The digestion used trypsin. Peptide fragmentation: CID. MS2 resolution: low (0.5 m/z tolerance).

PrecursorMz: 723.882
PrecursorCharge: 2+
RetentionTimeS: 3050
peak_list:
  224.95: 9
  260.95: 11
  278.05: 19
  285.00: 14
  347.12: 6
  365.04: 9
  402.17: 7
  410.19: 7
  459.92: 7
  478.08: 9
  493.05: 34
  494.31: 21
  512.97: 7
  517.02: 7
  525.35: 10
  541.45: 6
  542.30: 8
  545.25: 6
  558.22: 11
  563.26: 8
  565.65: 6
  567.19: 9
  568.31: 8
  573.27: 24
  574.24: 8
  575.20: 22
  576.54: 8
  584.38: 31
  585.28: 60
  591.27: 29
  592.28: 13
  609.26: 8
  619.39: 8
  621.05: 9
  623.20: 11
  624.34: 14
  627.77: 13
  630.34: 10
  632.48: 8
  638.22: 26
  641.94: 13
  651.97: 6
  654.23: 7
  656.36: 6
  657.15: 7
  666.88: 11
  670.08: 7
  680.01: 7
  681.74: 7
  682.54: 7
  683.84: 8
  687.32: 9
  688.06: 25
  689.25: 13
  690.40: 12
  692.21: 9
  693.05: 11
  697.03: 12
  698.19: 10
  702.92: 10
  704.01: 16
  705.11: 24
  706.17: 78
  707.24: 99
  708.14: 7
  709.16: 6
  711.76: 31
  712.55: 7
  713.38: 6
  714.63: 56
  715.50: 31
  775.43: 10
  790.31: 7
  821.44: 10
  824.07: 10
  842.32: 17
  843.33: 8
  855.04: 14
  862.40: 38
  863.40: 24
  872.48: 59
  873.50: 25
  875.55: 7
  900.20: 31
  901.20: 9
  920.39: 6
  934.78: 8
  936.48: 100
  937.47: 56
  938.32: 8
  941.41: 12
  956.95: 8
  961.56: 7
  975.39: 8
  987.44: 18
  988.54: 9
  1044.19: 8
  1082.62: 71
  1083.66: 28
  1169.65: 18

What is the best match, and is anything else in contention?
NYSPLPSINNSIK [99%]

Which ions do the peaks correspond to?
1082.62 is y10 | 585.28 is y11^2 | 872.48 is y8 | 714.63 is prec-18^2 | 493.05 is y9^2 | 1083.66 is y10 iso1 | 873.50 is y8 iso1 | 575.20 is b5 or y5 | 278.05 is b2 | 1169.65 is y11 | 558.22 is b5-17 or y5-17 | 666.88 is y12^2 | 260.95 is b2-17 | 775.43 is y7 | 365.04 is b3 | 654.23 is b6-18

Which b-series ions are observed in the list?
b2 and b3.

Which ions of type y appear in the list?
y7, y8, y9, y10, y11 and y12.

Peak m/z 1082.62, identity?
m/z 1082.62 is identified as y10, representing the last 10 residues (PLPSINNSIK), charge 1+.